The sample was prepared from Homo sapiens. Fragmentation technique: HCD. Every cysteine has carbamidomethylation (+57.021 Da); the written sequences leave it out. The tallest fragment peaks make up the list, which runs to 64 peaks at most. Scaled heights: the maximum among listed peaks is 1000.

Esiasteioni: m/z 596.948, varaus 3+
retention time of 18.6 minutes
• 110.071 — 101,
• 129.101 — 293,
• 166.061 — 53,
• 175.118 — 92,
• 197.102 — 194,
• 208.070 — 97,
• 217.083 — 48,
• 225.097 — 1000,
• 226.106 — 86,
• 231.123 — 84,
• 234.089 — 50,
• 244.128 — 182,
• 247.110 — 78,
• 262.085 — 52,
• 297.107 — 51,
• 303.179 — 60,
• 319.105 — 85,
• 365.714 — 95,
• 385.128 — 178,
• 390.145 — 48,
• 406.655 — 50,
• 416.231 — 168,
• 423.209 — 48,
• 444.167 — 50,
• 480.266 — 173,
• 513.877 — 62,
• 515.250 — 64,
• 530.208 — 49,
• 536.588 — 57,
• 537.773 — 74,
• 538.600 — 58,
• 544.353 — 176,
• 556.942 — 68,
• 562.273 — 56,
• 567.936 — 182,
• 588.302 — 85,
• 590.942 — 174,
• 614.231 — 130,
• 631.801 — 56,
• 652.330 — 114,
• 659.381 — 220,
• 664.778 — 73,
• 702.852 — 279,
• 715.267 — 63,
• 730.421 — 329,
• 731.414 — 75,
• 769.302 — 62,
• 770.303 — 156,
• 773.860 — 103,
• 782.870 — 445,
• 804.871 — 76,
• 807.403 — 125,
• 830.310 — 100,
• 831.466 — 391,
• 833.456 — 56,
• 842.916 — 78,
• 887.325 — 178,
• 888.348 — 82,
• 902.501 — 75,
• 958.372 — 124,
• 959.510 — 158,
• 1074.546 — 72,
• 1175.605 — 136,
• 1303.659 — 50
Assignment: SHCTGATDGATADKIQR (99%)
Chemical formula: C70H117N25O28S | Theoretical neutral mass: 1787.8221 Da | Share of listed intensity explained: 75% | Bond coverage: 14 of 16 | Protein: Vacuolar protein sorting-associated protein 16 homolog (VPS16, Q9H269) | Location: 815-831 | Measured neutral mass: 1787.822 Da
Annotation: 175.118 (y1), 303.179 (y2), 544.353 (y4), 659.381 (y5), 730.421 (y6), 365.714 (y6^2), 831.466 (y7), 416.231 (y7^2), 902.501 (y8), 959.510 (y9), 480.266 (y9^2), 1074.546 (y10), 537.773 (y10^2), 1175.605 (y11), 588.302 (y11^2), 1303.659 (y13), 652.330 (y13^2), 702.852 (y14^2), 782.870 (y15^2), 567.936 (y16^3), 225.097 (b2), 385.128 (b3), 614.231 (b6), 830.310 (b8), 887.325 (b9), 444.167 (b9^2), 958.372 (b10), 530.208 (b11^2), 773.860 (y15-H2O^2), 406.655 (b8-H2O^2), 197.102 (a2), 590.942 (prec-H2O^3), 217.083 (internal TD), 234.089 (internal CT-CO), 244.128 (internal DK), 262.085 (internal CT), 319.105 (internal CTG), 390.145 (internal CTGA), 110.071 (Imm-H)